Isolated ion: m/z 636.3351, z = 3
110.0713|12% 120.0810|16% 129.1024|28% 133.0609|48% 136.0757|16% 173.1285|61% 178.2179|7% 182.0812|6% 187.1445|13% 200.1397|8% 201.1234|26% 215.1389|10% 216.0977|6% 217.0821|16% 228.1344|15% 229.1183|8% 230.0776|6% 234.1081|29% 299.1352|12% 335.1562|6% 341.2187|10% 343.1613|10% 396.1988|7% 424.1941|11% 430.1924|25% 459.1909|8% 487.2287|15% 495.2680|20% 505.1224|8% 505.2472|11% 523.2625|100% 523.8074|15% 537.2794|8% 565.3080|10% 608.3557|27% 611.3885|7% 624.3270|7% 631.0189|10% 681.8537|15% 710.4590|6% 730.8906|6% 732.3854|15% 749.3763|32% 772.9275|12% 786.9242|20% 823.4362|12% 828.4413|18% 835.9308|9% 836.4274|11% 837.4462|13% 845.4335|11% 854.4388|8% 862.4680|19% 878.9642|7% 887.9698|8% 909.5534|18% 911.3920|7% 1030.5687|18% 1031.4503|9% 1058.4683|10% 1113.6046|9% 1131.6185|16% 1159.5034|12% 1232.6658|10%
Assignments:
  133.0609 y_1
  234.1081 y_2
  335.1562 y_3
  201.1234 b_2
  430.1924 b_4
  681.8537 b_12^2+
  786.9242 b_14^2+
  837.4462 b_15^2+
  887.9698 b_16^2+
  216.0977 y_2-18
  217.0821 y_2-17
  730.8906 y_13-17^2+
  845.4335 y_15-17^2+
  828.4413 b_15-18^2+
  878.9642 b_16-18^2+
  173.1285 a_2
  343.1613 int(LND)
  120.0810 F immonium
Call: SLNDITAKERFSPLTTN
Probability correct: 90%
Calculated monoisotopic mass: 1905.9796 Da
Precursor mass error: +2.0 ppm
Explained intensity: 34%
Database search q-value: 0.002
Protein's organism: Homo sapiens
Residues the ladder does not order: S1-L2, N3-D4, I5-S12, P13-L14

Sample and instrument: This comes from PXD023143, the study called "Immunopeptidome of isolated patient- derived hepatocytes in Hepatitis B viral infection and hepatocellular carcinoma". The sample was obtained from Homo sapiens. The sample: extract: HLA-I bound peptides (immunoprecipitation). Protease digestion: not performed. These are HCD spectra acquired on Orbitrap Fusion Lumos.